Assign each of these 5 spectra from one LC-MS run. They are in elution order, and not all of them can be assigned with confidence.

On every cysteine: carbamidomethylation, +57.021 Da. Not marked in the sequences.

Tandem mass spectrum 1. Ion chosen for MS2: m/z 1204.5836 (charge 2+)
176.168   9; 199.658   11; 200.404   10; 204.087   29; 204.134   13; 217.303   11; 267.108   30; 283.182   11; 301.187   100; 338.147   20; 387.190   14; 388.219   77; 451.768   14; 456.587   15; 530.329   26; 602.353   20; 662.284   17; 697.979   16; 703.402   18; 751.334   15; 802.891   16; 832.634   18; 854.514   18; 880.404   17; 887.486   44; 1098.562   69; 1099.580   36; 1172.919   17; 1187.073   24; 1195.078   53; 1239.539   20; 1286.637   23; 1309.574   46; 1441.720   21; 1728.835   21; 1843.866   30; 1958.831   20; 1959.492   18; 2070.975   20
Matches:
* EHANIDAQSGSQAPNPSTTISPGK as its M+1 isotope | 70%
* EHANIDAQSGSQAPN[+0.9840]PSTTISPGK | 15%
Labelled peaks (first sequence):
y3 301.187
y4 388.219
y11 1098.562
precursor-H2O²⁺ 1195.078
b13 1309.574
y9 887.486
b2 267.108
y15 1441.720
y6 602.353
b3 338.147
y7 703.402
b6-H2O 662.284
b7 751.334
int. PSTT 387.190
y2 204.134

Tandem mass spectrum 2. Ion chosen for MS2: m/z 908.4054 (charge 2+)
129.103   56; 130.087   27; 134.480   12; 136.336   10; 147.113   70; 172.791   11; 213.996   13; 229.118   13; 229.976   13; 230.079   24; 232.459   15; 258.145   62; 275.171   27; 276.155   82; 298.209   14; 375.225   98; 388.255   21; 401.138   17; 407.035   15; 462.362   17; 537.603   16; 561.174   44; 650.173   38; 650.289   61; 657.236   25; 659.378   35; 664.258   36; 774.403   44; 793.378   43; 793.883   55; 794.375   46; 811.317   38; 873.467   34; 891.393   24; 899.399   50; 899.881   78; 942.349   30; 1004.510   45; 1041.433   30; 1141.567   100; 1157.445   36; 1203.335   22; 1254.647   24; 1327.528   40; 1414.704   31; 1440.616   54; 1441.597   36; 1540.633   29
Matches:
* NDGNCIHMVDNGIVEK as its M+1 isotope | 90%
Modified residues: only the fixed ones
Elemental formula: C73H119N23O27S2
Monoisotopic mass: 1813.8087 Da
Labelled peaks:
y10 1141.567
y3 375.225
y2 276.155
y1 147.113
y2-H2O 258.145
y1-H2O 129.103
y14²⁺ 13C 793.883
b13 1440.616
precursor-NH3²⁺ 899.399
y9 1004.510
y7 774.403
b5 561.174
y14²⁺ 793.378
b12 1327.528
b7 811.317
b12²⁺ 664.258
y6 659.378
y8 873.467
y12 1414.704
b8 942.349
b9 1041.433
y1-NH3 130.087
b6-NH3 657.236
y11 1254.647
b2 230.079
b4 401.138
int. VE 229.118

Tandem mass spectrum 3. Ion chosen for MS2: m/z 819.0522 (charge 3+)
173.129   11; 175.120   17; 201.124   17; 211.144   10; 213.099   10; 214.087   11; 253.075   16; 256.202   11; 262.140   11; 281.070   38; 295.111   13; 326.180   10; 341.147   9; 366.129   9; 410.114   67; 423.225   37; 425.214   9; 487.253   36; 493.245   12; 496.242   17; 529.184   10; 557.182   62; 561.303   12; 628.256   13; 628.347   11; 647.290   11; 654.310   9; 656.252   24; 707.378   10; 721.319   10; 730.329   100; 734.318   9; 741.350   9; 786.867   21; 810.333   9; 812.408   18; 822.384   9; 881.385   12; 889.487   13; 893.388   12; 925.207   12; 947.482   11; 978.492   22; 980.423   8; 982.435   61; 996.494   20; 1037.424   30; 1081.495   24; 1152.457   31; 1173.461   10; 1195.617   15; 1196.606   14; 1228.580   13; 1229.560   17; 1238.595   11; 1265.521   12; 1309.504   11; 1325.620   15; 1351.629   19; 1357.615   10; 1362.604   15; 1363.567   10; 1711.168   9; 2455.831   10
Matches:
* APISLSQDPSPPLN[+0.9840]GSTTSCGPDR | 90%
Modified residues: deamidation on N14
Elemental formula: C101H163N29O40S
Monoisotopic mass: 2454.1333 Da
Labelled peaks:
y14²⁺ 730.329
int. PPLN[+0.9840] 423.225
y11 1152.457
y10 1037.424
b10-H2O 978.492
b10 996.494
b8 812.408
y1 175.120
y13 1362.604
y12 1265.521
y8 893.388
y14-H2O²⁺ 721.319
int. QDP 341.147
y16²⁺ 822.384
y9 980.423

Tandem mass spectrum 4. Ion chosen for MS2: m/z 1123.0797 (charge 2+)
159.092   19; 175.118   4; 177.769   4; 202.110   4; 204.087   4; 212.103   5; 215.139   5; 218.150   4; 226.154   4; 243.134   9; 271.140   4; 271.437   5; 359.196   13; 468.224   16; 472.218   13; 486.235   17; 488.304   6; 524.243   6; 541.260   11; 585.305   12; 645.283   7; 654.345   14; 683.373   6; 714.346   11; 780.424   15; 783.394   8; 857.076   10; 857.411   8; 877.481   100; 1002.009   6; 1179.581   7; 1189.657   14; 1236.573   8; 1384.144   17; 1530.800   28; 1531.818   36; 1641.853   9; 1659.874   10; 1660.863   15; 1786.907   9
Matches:
* EIWGVEPSDLQIPPPNLPKD as its M+1 isotope | 60%
* EIWGVEPSDLQ[+0.9840]IPPPNLPKD | 25%
A deamidated peptide is hard to tell from a heavier isotope of the unmodified one.
Labelled peaks (first sequence):
y8 877.481
imm. W 159.092
b4 486.235
b4-H2O 468.224
y7 780.424
int. PSDLQI 654.345
y3 359.196
int. WGVE 472.218
b5 585.305
int. PSDLQ 541.260
b6 714.346
y15 1659.874
b2 243.134
y15-H2O 1641.853
y6 683.373
a2 215.139
int. PN 212.103
int. PK 226.154

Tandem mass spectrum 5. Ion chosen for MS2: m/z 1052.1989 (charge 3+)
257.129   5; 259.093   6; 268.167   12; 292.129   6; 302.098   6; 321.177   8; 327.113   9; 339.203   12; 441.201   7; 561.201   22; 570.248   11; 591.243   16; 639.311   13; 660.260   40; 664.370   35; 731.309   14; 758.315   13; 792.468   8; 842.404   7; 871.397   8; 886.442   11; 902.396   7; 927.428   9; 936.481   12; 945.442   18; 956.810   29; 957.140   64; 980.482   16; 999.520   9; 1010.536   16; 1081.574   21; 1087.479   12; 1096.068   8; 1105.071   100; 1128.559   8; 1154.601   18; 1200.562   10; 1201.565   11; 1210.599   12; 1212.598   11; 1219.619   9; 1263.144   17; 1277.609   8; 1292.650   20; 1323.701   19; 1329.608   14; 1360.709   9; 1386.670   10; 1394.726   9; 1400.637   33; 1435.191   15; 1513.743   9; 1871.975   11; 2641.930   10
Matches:
* LTAPSCSEVPLQGYQQALEASMKPFVSSK as its M+1 isotope | 65%
* LTAPSCSEVPLQGYQ[+0.9840]QALEASMKPFVSSK | 10%
* LTAPSCSEVPLQGYQQ[+0.9840]ALEASMKPFVSSK | 10%
Labelled peaks (first sequence):
y20²⁺ 1105.071
y26³⁺ 13C 957.140
y6 664.370
y26³⁺ 956.810
int. PSCSE 561.201
y10 1081.574
y12 1323.701
b9 945.442
y21²⁺ 1154.601
y9 1010.536
y27³⁺ 980.482
b3-H2O 268.167
y11 1210.599
int. PLQ 339.203
y13 1394.726
b9-H2O 927.428
y20-H2O²⁺ 1096.068
y7 792.468
y3 321.177

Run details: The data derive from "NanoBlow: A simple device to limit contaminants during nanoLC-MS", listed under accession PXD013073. Sample species: Mus musculus. Recorded for this sample: material: brain tryptic digest; dose: 100 ng peptide injected. Cleaved with trypsin. Fragmentation by HCD; spectra measured on Q Exactive.